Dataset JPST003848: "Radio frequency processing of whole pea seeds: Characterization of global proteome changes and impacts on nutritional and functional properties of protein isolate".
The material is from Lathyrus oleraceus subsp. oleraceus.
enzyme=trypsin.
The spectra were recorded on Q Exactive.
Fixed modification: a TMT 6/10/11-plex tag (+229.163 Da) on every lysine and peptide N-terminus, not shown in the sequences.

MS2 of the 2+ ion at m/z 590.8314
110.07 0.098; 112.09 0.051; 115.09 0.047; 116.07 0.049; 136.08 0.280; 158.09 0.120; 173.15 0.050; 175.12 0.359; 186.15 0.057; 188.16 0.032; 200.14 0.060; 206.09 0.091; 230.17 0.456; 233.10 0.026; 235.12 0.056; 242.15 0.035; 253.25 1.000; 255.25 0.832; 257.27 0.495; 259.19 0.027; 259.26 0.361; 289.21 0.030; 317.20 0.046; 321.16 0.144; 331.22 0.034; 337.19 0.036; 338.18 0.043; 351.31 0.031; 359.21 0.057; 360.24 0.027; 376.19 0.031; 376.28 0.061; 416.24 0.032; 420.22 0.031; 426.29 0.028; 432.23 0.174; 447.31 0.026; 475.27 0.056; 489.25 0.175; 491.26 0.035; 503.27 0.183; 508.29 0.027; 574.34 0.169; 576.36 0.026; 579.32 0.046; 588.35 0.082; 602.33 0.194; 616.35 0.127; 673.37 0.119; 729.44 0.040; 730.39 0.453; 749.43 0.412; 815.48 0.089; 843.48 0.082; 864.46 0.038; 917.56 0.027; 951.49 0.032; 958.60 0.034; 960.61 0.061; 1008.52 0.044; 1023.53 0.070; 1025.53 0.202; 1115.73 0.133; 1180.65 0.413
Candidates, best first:
1. SDGIAGLYR - 99%
Chemical formula: C49[13C]4H86N13[15N]O16
Mass error: +2.7 ppm
Share of listed intensity explained: 45%
Bonds covered: 8 of 8
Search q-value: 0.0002
Marked peaks:
imm(R-NH3) 112.09
imm(Y) 136.08
y1-NH3 158.09
y1 175.12
whole tag 230.17
int(GIA) 242.15
a1 289.21
b1 317.20
y2-NH3 321.16
y2 338.18
b2 432.23
b3 489.25
y4-NH3 491.26
y4 508.29
a4 574.34
y5 579.32
b4 602.33
b5 673.37
b6 730.39
y7 749.43
a7 815.48
b7 843.48
y8 864.46
p 1180.65